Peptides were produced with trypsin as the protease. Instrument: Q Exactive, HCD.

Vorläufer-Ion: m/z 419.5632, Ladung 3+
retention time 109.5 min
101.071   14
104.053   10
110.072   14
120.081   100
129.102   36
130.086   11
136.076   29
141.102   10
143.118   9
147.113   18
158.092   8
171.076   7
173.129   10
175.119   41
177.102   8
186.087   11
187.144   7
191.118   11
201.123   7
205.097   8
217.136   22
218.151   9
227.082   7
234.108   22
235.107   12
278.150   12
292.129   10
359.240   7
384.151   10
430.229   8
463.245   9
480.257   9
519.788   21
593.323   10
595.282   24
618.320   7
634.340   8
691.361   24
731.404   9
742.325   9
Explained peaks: y(1) = 175.119 | y(5) = 618.320 | y(6) = 731.404 | y(7)(2+) = 463.245 | y(8)(2+) = 519.788 | y(9)(2+) = 593.323 | y(1)-17 = 158.092 | a(2) = 191.118 | imm Q = 101.071 | imm H = 110.072 | imm F = 120.081
Potential peptides:
1. AFIH[Carbamidomethyl]IQDTVR (0.90)
Molecular formula: C56H89N17O16
Explained intensity: 40%
Neutral mass: 1255.668 Da
Residues whose order the peaks leave open: Q6-V9